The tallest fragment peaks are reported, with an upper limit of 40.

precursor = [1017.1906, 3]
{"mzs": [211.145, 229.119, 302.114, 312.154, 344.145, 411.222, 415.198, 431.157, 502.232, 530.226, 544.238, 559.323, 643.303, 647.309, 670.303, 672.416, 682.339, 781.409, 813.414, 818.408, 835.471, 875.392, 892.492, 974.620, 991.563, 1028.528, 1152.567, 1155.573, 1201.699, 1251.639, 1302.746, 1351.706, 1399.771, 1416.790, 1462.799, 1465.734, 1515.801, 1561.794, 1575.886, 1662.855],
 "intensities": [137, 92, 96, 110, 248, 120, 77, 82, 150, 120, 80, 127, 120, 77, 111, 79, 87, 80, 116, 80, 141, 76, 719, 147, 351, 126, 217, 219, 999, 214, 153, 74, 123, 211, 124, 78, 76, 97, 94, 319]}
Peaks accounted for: 559.323 [y(5)] | 835.471 [y(7) +YL] | 892.492 [y(8) +G] | 991.563 [y(9) +V] | 1201.699 [y(11) +PL] | 1302.746 [y(12) +T] | 1416.790 [y(13) +N] | 229.119 [b(2) +VE] | 344.145 [b(3) +D] | 530.226 [b(4) +W] | 813.414 [b(7) +LGI] | 1155.573 [b(10) +DNL] | 1399.771 [y(13)-NH3] | 502.232 [a(4)] | 211.145 [internal PL] | 302.114 [internal DW] | 415.198 [internal DWL] | 431.157 [internal EDW] | 544.238 [internal EDWL]
Match: VEDWLGIDNLYESVNTPLVGYLNNAIK (99%)
Modifications: none; Molecular formula: C139H213N33O44; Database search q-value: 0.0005; Protein match: Protein translocase subunit SecA (secA, A0ABY3Z7G9); Protein's organism: Streptomyces rimosus; Precursor neutral mass: 3048.550 Da

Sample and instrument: Organism(s): Streptomyces rimosus subsp. rimosus. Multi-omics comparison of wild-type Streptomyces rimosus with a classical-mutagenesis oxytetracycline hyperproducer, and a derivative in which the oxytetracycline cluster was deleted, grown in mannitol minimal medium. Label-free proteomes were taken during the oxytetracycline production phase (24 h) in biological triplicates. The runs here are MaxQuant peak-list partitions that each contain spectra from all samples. Sample details: material: cells. Enzyme: trypsin. Instrument | Q Exactive HF. The software merged each recognised isotope cluster into one peak at charge 1.